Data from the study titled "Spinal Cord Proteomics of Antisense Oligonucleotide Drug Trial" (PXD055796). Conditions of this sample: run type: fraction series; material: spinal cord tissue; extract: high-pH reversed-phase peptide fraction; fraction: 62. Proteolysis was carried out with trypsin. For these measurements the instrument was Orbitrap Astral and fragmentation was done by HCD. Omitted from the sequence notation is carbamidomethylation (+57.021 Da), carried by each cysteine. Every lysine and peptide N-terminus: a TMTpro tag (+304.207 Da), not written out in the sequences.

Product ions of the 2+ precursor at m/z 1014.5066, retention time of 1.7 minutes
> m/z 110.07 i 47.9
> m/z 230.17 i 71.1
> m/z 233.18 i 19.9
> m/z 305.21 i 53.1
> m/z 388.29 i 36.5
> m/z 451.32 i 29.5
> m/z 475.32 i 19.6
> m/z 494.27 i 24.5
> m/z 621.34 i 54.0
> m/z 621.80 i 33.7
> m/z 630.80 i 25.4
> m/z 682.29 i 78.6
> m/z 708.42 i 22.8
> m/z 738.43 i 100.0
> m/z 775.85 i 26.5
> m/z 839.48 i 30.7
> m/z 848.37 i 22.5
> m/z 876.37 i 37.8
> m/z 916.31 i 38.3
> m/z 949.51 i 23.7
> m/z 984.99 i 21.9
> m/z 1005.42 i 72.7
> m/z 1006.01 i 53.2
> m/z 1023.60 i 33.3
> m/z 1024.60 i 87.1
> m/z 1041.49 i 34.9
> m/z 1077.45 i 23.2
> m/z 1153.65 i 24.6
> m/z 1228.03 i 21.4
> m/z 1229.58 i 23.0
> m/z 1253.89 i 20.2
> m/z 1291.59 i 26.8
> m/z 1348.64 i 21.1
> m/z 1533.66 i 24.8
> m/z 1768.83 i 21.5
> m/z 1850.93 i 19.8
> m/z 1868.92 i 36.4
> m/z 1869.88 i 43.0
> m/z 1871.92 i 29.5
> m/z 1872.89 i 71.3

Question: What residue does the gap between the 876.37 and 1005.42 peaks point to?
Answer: A residue mass of 129.04, that of glutamate (E), matches the observed gap of 129.05.

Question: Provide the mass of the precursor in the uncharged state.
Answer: The neutral mass is 2026.999 Da, from (m/z − 1.00728) × 2.

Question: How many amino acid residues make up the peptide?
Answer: It contains 13 residues.

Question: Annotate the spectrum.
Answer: 451.32 [y1 +K]; 738.43 [y4 +GTE]; 839.48 [y5 +T]; 1023.60 [y7 +AL]; 682.29 [b3 +CGC]; 876.37 [b5 +GH]; 1005.42 [b6 +E]; 494.27 [a2]; 1006.01 [prec-NH3^2+]; 110.07 [Imm-H]; 305.21 [whole tag]

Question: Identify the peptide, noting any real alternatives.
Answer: CGCGHEALTGTEK (high)